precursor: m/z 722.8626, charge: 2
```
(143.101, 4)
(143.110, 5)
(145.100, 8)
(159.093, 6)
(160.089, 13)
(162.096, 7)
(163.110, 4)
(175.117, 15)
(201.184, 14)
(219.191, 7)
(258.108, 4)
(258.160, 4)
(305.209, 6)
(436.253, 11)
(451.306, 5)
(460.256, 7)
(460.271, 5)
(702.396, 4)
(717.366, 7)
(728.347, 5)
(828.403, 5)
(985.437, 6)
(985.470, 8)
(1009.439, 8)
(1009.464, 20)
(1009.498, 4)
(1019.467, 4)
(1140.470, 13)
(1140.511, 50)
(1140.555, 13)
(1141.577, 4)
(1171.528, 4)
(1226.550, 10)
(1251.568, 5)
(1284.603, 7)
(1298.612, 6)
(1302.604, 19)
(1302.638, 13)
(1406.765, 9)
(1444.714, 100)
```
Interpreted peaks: y1 at 175.117, y3 at 460.271, y5 at 717.366, y7 at 1009.464, b1 at 436.253, b3 at 728.347, b5 at 985.470, b6 at 1171.528, y6-H2O at 828.403, parent at 1444.714, W immonium at 159.093, intact tag at 305.209
Ranking: {"(itraq8)-MYEQEWVR": "99%"}
Formula: C58[13C]7H97N16[15N]O18S; Calculated mass: 1443.7123 Da; Explained intensity: 43%; Bond coverage: 5 of 7; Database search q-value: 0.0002; From protein: Coagulation factor V (F5, O88783); Taxon: Mus musculus

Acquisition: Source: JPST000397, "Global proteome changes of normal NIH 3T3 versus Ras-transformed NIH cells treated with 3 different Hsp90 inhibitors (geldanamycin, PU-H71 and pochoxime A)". Derived from Mus musculus. Recorded for this sample: material: cultured fibroblast cells; time: 24 h treatment; medium: DMEM with 10% fetal bovine serum; mixed in run: normal NIH-3T3 and Ras-transformed NIH-3T3 cells treated with vehicle (DMSO), geldanamycin, PU-H71 or pochoxime A. Digestion: trypsin. Analysis was carried out on TripleTOF 5600.